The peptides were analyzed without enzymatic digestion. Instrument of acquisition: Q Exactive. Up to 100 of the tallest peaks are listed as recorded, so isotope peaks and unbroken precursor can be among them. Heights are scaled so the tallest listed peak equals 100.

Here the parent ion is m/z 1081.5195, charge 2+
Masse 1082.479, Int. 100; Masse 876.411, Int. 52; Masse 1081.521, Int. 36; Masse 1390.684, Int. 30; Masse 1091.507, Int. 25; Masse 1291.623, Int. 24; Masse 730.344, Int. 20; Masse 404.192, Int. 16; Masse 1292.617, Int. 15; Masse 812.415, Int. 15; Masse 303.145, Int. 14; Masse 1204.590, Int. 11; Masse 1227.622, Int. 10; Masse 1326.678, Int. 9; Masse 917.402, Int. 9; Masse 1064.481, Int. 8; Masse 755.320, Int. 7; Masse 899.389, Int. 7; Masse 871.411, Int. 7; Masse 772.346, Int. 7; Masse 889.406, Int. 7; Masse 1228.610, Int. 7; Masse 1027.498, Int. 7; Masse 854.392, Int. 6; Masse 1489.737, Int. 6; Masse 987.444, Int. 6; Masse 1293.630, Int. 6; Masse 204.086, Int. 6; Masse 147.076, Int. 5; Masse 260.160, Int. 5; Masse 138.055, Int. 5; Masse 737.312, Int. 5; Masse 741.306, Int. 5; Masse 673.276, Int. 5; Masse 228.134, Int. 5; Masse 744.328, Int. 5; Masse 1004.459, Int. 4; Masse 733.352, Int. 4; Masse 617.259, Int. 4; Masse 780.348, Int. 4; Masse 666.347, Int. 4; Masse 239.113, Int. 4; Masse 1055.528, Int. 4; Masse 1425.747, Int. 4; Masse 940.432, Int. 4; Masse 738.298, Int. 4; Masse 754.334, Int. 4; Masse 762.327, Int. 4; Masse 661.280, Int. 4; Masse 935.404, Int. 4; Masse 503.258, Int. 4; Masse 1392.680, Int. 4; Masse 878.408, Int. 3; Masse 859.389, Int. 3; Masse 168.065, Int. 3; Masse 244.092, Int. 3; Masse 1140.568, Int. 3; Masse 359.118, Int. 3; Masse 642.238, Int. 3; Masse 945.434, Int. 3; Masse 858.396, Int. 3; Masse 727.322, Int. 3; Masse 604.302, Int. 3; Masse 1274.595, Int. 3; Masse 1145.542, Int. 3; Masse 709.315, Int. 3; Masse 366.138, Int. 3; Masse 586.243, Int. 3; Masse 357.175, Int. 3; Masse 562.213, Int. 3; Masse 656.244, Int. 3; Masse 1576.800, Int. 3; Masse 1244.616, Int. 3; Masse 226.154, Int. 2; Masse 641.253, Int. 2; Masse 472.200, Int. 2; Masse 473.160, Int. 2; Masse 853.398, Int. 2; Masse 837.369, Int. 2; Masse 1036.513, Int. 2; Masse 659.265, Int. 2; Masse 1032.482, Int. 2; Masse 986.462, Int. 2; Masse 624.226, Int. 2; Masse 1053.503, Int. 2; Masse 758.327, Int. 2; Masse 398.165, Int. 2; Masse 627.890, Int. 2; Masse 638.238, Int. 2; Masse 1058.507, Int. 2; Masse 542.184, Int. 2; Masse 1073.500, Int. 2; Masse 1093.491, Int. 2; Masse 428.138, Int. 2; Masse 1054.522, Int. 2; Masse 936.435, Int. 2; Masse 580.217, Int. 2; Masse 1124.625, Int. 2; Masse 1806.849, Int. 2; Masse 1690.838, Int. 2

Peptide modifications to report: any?
Yes, it is modified: oxidation on M15.

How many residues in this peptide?
19 residues.

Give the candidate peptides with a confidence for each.
INEDNSVVSLSQPKM[Oxidation]DELQ
Match probability: 99%

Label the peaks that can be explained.
ion	m/z
y1 +Q	147.076
y2 +L	260.160
y7	876.411
y8 +Q	1004.459
y9 +S	1091.507
y10 +L	1204.590
y11 +S	1291.623
y12 +V	1390.684
y13 +V	1489.737
y14 +S	1576.800
y15 +N	1690.838
b2 +IN	228.134
b3 +E	357.175
b4 +D	472.200
b5 +N	586.243
b6 +S	673.276
b7 +V	772.346
b8 +V	871.411
y6-NH3	762.327
y7-CH4SO	812.415
y7-H2O	858.396
y7-NH3	859.389
y8-H2O	986.462
y8-NH3	987.444
y9-CH4SO	1027.498
y9-H2O	1073.500
y11-CH4SO	1227.622
y11-NH3	1274.595
y12-CH4SO	1326.678
y13-CH4SO	1425.747
b6-NH3	656.244
b7-H2O	754.334
b7-NH3	755.320
b8-H2O	853.398
b8-NH3	854.392
b9-H2O	940.432
b10-H2O	1053.503
b10-NH3	1054.522
b11-H2O	1140.568
b16-H2O++	878.408
parent++	1081.521
PK internal	226.154
NE internal	244.092
NED internal	359.118
NEDN internal	473.160
PKM[Oxidation]DE internal	617.259
PKM[Oxidation]DEL internal	730.344
y11 iso1	1292.617
y11 iso2	1293.630

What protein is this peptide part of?
Transitional endoplasmic reticulum ATPase (VCP, P55072), residues 32 to 50.

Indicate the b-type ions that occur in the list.
b2, b3, b4, b5, b6, b7 and b8.

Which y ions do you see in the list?
y1, y2, y7, y8, y9, y10, y11, y12, y13, y14 and y15.